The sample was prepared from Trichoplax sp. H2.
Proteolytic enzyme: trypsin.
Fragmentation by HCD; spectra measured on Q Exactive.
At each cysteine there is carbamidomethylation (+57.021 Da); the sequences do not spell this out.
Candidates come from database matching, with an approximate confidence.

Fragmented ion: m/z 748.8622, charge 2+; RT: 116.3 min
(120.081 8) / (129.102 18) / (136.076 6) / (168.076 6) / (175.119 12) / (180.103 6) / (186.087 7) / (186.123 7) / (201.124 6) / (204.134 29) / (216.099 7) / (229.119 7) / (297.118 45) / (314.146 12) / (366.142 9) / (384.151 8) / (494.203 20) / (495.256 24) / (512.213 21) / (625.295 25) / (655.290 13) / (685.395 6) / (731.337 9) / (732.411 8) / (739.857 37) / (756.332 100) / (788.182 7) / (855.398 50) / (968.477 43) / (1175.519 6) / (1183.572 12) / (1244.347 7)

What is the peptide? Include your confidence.
QGQSQLVTCSGFGK [very strong, 99%]

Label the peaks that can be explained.
204.13 is y2 +GK; 495.26 is y5 +SGF; 655.29 is y6 +C; 756.33 is y7 +T; 855.40 is y8 +V; 968.48 is y9 +L; 1183.57 is y11 +SQ; 186.09 is b2 +QG; 314.15 is b3 +Q; 129.10 is y1-H2O; 186.12 is y2-H2O; 168.08 is b2-H2O; 297.12 is b3-NH3; 384.15 is b4-NH3; 512.21 is b5-NH3; 625.30 is b6-NH3; 739.86 is precursor-H2O(2+); 201.12 is int(VT); 216.10 is int(QS); 120.08 is immonium F

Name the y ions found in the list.
y2, y5, y6, y7, y8, y9 and y11.

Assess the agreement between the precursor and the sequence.
With a calculated m/z of 748.8617, the error comes to +0.6 ppm.

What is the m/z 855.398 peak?
The identity of the m/z 855.398 peak is y8: the last 8 residues (VTCSGFGK), charge 1+.

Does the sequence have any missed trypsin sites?
No, none.